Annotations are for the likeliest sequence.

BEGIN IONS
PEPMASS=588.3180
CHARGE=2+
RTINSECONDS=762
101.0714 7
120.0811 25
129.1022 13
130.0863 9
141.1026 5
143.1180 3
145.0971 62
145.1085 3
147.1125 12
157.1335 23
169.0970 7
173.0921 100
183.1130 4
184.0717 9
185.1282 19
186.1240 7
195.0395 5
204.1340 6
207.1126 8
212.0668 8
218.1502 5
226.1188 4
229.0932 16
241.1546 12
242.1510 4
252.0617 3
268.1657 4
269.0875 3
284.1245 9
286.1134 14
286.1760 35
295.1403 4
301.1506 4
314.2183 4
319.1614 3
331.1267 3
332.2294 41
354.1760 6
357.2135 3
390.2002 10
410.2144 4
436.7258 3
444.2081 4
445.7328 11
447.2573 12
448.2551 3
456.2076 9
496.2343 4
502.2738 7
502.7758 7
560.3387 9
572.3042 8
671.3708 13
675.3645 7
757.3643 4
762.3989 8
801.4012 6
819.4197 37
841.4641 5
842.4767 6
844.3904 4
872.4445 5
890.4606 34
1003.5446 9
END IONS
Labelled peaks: 147.11 y1 +K, 332.23 y2 +K(cam), 447.26 y3 +D, 560.34 y4 +I, 675.36 y5 +D, 762.40 y6 +S, 819.42 y7 +G, 410.21 y7^2, 890.46 y8 +A, 445.73 y8^2, 1003.54 y9 +L, 502.27 y9^2, 173.09 b2 +TA, 286.18 b3 +L, 357.21 b4 +A, 129.10 y1-18, 130.09 y1-17, 314.22 y2-18, 872.44 y8-18, 436.73 y8-18^2, 268.17 b3-18, 145.10 a2, 157.13 AL-28 internal, 185.13 AL internal, 242.15 LAG internal, 301.15 DK(cam) internal, 331.13 AGSD internal, 502.78 y9^2 iso1
Leading candidate: TALAGSDIDK(cam)K, probability 0.75

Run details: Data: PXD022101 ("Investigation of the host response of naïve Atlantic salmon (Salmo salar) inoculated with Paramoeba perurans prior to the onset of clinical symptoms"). The sample analysed here came from Salmo salar. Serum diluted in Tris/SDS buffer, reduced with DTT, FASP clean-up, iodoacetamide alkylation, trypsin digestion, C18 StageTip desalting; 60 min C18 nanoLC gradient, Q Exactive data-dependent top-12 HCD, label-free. Sample conditions: material: blood serum. Proteins were cut into peptides with trypsin. Spectra were recorded on Q Exactive using HCD fragmentation.